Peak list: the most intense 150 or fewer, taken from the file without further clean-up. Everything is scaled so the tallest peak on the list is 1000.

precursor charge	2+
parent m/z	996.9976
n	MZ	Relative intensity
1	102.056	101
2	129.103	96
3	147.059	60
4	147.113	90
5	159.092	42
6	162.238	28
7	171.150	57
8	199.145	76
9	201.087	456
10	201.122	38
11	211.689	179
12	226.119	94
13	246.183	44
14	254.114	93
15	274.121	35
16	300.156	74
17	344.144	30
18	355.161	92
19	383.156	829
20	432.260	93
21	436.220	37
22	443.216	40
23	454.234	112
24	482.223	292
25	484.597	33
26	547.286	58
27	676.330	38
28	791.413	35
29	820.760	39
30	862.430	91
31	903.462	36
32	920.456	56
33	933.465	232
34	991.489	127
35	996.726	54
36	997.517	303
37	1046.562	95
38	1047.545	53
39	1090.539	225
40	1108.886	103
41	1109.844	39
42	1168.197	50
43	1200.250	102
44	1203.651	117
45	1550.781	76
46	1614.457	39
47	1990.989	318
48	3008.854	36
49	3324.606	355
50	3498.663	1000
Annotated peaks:
- 791.413: y7+
- 920.456: y8+ +E
- 991.489: y9+ +A
- 1090.539: y10+ +V
- 1203.651: y11+ +I
- 1550.781: y14+ +PSY
- 199.145: b2+ +VV
- 443.216: b4+ +ED
- 903.462: b8+
- 171.150: a2+
- 102.056: E immonium
Candidates, best first: {"VVEDPSYIVAEGDMLSIR": "90%"}
PTMs: none | Molecular formula: C87H141N21O30S | Calculated mass: 1991.9874 Da | Mass error: -3.4 ppm | Backbone bonds with an ion: 7 of 17 | Source protein: Ribosome-associated protein quality control protein P2 (rqcP2, P71020) | Residues: 213-230 | Measured neutral mass: 1991.981 Da | Order not shown by the fragments: E3-D4, P5-Y7, G12-R18

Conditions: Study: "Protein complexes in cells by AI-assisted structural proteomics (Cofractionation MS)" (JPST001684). Species of origin: Bacillus subtilis subsp. subtilis str. 168. The sample: strain: 168. The peptides result from digestion with trypsin. The mass spectrometer used for acquisition was Q Exactive.